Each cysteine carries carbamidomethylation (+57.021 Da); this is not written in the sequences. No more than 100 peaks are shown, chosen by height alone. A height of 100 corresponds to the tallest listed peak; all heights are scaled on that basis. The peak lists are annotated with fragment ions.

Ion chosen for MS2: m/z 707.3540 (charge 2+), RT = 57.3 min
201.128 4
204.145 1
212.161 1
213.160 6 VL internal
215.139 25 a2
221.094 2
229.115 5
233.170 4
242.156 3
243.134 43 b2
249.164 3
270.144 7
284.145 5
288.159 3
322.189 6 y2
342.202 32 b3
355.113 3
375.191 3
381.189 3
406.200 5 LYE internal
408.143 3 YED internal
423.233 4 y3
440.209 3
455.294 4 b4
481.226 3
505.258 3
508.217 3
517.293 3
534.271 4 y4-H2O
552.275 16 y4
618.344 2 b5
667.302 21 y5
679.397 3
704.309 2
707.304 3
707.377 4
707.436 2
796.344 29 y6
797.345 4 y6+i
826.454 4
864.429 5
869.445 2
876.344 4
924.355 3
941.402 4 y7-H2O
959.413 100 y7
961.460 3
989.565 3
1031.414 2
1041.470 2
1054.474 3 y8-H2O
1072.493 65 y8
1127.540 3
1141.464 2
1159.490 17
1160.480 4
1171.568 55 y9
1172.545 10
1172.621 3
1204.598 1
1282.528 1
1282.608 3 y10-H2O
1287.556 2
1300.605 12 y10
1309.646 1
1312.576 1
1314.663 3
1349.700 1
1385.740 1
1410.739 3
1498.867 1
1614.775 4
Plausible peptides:
* IEVLYEDETFR, probability 90%
Monoisotopic mass: 1412.6824 Da | Explained intensity: 74% | Backbone bonds with an ion: 9 of 10

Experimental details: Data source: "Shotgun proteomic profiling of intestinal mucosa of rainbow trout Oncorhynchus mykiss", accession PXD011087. Taxon: Oncorhynchus mykiss. Conditions of this sample: material: posterior intestinal mucosa; treatment: Yersinia ruckeri biotype 1 (CSF007-82) bath exposure; time: 3 days post exposure; extract: FASP tryptic digest. Cleaved with trypsin. Instrument of acquisition: TripleTOF 5600.